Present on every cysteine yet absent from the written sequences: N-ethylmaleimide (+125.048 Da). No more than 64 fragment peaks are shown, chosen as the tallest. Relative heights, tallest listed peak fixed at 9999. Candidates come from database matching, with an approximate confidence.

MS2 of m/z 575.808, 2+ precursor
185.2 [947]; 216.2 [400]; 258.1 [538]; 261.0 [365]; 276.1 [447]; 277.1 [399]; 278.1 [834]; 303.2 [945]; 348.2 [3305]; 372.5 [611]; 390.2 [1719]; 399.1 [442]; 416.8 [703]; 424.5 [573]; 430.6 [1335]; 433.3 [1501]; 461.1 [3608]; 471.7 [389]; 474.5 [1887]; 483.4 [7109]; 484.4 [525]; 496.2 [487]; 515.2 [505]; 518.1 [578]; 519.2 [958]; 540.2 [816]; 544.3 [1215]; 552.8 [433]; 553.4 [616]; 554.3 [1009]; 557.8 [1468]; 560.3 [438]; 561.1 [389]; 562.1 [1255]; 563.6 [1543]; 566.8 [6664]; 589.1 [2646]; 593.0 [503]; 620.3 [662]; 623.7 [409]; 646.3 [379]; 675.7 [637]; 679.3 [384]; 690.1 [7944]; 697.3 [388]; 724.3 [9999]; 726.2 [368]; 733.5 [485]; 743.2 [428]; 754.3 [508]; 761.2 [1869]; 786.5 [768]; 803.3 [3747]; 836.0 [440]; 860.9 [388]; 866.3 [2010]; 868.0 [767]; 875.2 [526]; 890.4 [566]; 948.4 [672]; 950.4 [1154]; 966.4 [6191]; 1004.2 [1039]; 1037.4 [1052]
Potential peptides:
- IAYLTQANEK	very strong
Molecular formula: C51H83N13O17 | Calculated mass: 1149.6030 Da | Share of listed intensity explained: 61% | Backbone bonds with an ion: 8 of 9 | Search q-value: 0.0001 | Residues the ladder does not order: Q6-A7
Explained peaks: y2 +EK 276.1, y3 +N 390.2, y5 +QA 589.1, y6 +T 690.1, y7 +L 803.3, y8 +Y 966.4, y8^2 483.4, y9 +A 1037.4, y9^2 519.2, b2 +IA 185.2, b3 +Y 348.2, b5 +LT 562.1, b7 +QA 761.2, b8 +N 875.2, b9 +E 1004.2, y2-18 258.1, y8-18 948.4, y8-18^2 474.5, b5-18 544.3, b7-18 743.2, a4 433.3, y4 or b4 461.1, precursor-18^2 566.8

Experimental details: The protein sample was treated with trypsin for digestion. The instrument in this experiment was Orbitrap Fusion Lumos; ions were fragmented by CID. The fragment scans are low resolution (about ±0.5 m/z).